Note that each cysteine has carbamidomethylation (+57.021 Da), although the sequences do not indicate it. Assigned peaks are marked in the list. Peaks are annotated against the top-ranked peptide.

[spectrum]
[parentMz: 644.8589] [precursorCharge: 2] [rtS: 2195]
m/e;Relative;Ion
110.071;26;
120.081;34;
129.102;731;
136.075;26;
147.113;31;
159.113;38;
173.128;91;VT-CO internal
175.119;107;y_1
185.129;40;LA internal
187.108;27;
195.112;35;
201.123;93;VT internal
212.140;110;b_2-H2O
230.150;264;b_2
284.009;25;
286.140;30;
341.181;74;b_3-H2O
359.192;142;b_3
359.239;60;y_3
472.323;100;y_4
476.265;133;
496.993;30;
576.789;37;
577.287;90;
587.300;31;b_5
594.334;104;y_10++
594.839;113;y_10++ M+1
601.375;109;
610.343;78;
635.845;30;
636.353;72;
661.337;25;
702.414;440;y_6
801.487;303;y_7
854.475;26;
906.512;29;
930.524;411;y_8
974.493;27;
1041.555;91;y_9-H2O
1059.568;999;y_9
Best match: TKEEVTELLAR
Confidence in the match: near certain
Alternative assignments: none in contention
Mods: none
Elemental formula: C55H97N15O20
Explained intensity: 68%
Source protein: DNA-directed RNA polymerases I, II, and III subunit RPABC1 (POLR2E, P19388)
Taxon: Homo sapiens
Neutral mass: 1287.703 Da

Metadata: The analysed material came from Homo sapiens. Method used for fragmentation: HCD.